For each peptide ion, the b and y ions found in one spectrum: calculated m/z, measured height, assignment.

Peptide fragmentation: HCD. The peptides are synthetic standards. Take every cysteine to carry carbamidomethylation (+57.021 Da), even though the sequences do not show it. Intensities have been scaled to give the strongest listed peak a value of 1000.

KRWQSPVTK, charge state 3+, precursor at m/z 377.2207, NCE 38
147.113: 692 (y1)
222.644: 154 (y4(2+))
236.145: 277 (b3(2+))
248.160: 1000 (y2)
285.203: 123 (b2)
330.190: 31 (y6(2+))
343.690: 77 (b5(2+))
347.229: 231 (y3)
392.217: 108 (b6(2+))
444.282: 262 (y4)
471.283: 215 (b3)
501.280: 31 (y8(2+))
531.314: 92 (y5)
599.341: 123 (b4)
659.372: 92 (y6)
686.373: 139 (b5)

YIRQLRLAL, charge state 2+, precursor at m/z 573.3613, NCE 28
132.102: 295 (y1)
203.139: 372 (y2)
277.155: 346 (b2)
415.753: 1000 (b6(2+))
433.256: 461 (b3)
435.288: 308 (y7(2+))
507.814: 936 (b8(2+))
585.408: 231 (y5)
674.398: 141 (b5)
713.467: 808 (y6)

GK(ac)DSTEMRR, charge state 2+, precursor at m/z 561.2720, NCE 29
175.119: 180 (y1)
228.134: 150 (b2)
343.161: 80 (b3)
346.679: 10 (y5(2+))
390.195: 1000 (y6(2+))
447.709: 100 (y7(2+))
462.261: 120 (y3)
779.383: 20 (y6)
894.410: 60 (y7)
947.425: 110 (b8)

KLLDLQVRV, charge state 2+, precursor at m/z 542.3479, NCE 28
242.186: 170 (b2)
274.187: 50 (y2)
355.270: 100 (b3)
373.256: 60 (y3)
470.297: 120 (b4)
478.300: 10 (y8(2+))
483.808: 90 (b8(2+))
501.314: 130 (y4)
583.381: 40 (b5)
614.398: 370 (y5)
711.440: 20 (b6)
729.425: 420 (y6)
810.508: 20 (b7)
842.509: 1000 (y7)
955.594: 580 (y8)

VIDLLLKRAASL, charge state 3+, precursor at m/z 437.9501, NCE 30
132.102: 100 (y1)
213.160: 90 (b2)
219.134: 70 (y2)
323.206: 20 (y6(2+))
328.187: 20 (b3)
379.748: 90 (y7(2+))
436.290: 240 (y8(2+))
441.271: 40 (b4)
492.832: 320 (y9(2+))
517.309: 110 (y5)
550.345: 1000 (y10(2+))
606.887: 720 (y11(2+))
645.404: 270 (y6)
758.488: 400 (y7)
871.572: 180 (y8)
984.656: 50 (y9)
1099.683: 30 (y10)

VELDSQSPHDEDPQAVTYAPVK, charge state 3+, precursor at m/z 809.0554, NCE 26
147.113: 20 (y1)
229.118: 660 (b2)
342.202: 60 (b3)
343.234: 180 (y3)
414.271: 80 (y4)
457.229: 40 (b4)
537.303: 210 (y10(2+))
577.334: 70 (y5)
676.784: 20 (b12(2+))
678.382: 190 (y6)
777.451: 140 (y7)
785.381: 100 (y14(2+))
789.339: 40 (b14(2+))
824.858: 50 (b15(2+))
833.907: 210 (y15(2+))
848.488: 150 (y8)
877.423: 150 (y16(2+))
941.453: 50 (y17(2+))
984.969: 270 (y18(2+))
1042.482: 470 (y19(2+))
1073.599: 200 (y10)
1090.493: 90 (b20(2+))
1099.024: 1000 (y20(2+))
1163.545: 210 (y21(2+))
1188.626: 30 (y11)
1352.560: 100 (b12)
1432.695: 30 (y13)
1666.807: 30 (y15)

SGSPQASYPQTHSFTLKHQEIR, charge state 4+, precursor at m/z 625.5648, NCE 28
145.061: 185 (b2)
175.119: 74 (y1)
232.093: 222 (b3)
288.203: 185 (y2)
329.146: 37 (b4)
341.685: 444 (y5(2+))
405.733: 37 (y6(2+))
457.204: 74 (b5)
465.921: 74 (y11(3+))
528.241: 74 (b6)
545.304: 185 (y4)
574.641: 963 (y14(3+))
586.333: 37 (y9(2+))
628.995: 333 (y15(3+))
629.849: 259 (y10(2+))
658.006: 407 (y16(3+))
681.685: 1000 (y17(3+))
682.363: 704 (y5)
698.378: 185 (y11(2+))
724.371: 148 (y18(3+))
748.902: 185 (y12(2+))
756.722: 815 (y19(3+))
812.931: 74 (y13(2+))
845.397: 74 (b16(2+))
861.458: 926 (y14(2+))
942.989: 74 (y15(2+))
986.505: 185 (y16(2+))
1022.024: 222 (y17(2+))